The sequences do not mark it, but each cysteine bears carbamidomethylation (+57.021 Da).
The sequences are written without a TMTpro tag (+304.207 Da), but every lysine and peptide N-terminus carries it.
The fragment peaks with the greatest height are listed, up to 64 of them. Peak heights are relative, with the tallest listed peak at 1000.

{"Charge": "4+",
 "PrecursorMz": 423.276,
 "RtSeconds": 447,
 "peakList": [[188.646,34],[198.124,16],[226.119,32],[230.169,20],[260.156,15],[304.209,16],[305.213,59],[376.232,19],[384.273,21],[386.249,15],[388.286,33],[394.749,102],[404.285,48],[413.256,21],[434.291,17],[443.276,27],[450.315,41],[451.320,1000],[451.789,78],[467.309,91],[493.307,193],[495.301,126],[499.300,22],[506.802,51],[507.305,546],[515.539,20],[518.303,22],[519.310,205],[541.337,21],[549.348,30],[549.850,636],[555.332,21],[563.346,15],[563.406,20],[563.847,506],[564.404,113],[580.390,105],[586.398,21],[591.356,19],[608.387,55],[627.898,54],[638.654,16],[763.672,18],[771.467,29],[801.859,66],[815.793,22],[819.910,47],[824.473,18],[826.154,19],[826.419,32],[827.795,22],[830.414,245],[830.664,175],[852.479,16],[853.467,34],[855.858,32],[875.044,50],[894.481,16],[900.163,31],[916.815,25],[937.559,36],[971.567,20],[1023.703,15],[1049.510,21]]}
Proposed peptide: VDIRPQLLK
Match confidence: 99%
Runners-up: none found
Modified residues: only the fixed ones
Formula: C65[13C]14H138N16[15N]4O19
Intensity explained: 52%
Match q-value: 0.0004
Measured neutral mass: 1689.075 Da
Order not fixed by the main ion series: I3-R4
Fragment assignments: y1 451.320, b6++ 507.305, b7++ 563.847, b2 519.310, internal IRPQ 495.301, y2 564.404, b4++ 394.749, intact tag 305.213, b1 404.285, internal PQ 226.119, b4-NH3 771.467, b5++ 443.276, b7-NH3++ 555.332, y7++ 586.398, y1-NH3 434.291, internal PQ-CO 198.124

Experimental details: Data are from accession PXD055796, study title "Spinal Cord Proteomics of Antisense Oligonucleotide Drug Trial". The sample was obtained from Homo sapiens. The sample: run type: fraction series; material: spinal cord tissue; extract: high-pH reversed-phase peptide fraction; fraction: 28. Protease for the digest: trypsin. Acquired on Orbitrap Astral with HCD.